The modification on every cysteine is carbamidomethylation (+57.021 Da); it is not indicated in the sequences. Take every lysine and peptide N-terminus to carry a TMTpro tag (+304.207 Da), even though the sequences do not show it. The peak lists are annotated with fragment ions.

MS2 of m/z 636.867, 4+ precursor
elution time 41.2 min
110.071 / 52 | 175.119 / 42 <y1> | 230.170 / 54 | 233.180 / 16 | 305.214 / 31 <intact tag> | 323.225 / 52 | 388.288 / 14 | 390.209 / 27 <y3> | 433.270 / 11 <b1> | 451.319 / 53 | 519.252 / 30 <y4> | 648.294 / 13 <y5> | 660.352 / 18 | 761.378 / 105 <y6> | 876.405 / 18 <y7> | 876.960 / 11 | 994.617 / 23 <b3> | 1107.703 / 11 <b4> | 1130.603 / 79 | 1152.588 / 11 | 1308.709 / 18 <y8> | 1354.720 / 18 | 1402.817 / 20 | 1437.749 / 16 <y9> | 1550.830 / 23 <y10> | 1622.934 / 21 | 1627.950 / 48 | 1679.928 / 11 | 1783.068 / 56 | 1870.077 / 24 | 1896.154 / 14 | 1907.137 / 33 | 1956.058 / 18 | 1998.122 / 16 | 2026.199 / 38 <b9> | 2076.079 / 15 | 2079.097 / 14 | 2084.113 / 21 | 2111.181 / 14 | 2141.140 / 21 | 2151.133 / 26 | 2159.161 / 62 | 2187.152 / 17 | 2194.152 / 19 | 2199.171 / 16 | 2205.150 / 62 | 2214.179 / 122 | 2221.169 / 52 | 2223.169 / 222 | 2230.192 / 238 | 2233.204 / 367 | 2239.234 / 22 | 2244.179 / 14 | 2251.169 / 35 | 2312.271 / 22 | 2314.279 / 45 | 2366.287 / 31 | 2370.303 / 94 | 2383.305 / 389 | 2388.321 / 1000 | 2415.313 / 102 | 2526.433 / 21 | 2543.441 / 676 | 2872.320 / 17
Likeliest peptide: QKEIEKDLEEQSR
Assignment confidence: 0.90
Mods: only the fixed ones
Molecular formula: C91[13C]21H189N23[15N]6O36
Explained intensity: 8%
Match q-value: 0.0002
Protein: Adaptor protein, phosphotyrosine interacting with PH domain and leucine zipper 1 (Appl1, A0ABK0M7T7)
Location: 668-680
Species: Rattus norvegicus
Order taken from the database: K2-E3, Q11-S12

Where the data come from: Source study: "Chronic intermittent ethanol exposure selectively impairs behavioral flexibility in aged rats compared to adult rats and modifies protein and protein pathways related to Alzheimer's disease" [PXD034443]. Sample source (organism): Rattus norvegicus. Conditions of this sample: material: hippocampus; time: young adult (8 weeks old at start); tmt mix: ethanol gavage and water gavage rats; fraction: 24. Enzymatic digestion was performed using trypsin. Instrument used: Q Exactive HF.